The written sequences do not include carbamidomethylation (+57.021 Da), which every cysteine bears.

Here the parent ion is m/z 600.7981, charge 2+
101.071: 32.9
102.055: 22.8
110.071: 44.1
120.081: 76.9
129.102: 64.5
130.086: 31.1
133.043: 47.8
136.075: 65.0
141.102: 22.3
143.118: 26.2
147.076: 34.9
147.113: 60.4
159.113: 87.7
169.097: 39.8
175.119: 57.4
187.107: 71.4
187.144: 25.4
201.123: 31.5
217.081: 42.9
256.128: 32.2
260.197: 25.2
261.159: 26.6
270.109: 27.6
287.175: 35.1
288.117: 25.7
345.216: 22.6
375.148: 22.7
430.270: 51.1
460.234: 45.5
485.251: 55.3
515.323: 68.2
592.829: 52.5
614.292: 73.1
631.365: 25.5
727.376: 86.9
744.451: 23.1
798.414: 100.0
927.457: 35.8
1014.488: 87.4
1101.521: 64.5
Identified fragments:
y(1)+ +R: 175.119
y(3)+ +YF: 485.251
y(4)+ +E: 614.292
y(5)+ +L: 727.376
y(6)+ +A: 798.414
y(7)+ +E: 927.457
y(8)+ +S: 1014.488
y(9)+ +S: 1101.521
b(2)+ +VS: 187.107
b(2)-H2O+: 169.097
b(3)-H2O+: 256.128
a(2)+: 159.113
internal SE: 217.081
internal SEA-H2O: 270.109
internal SEA: 288.117
internal SSEA: 375.148
imm. E: 102.055
imm. F: 120.081
imm. Y: 136.075
Peptide matches:
1) VSSEALEYFR (prob. 99%)
Modified residues: none | Chemical formula: C54H81N13O18 | Calculated mass: 1199.5823 Da | Bonds covered: 8 of 9 | Neutral mass: 1199.582 Da | Order taken from the database: Y8-F9

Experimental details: In terms of species, the sample is from Arabidopsis thaliana. Sample conditions: material: anthers; time: flower stage 12-15; genotype: QQS overexpression (35S:QQS-Flag); extract: anti-FLAG immunoprecipitation. Peptides were generated by digestion with trypsin. Peptides were fragmented with HCD and the spectra were recorded on LTQ.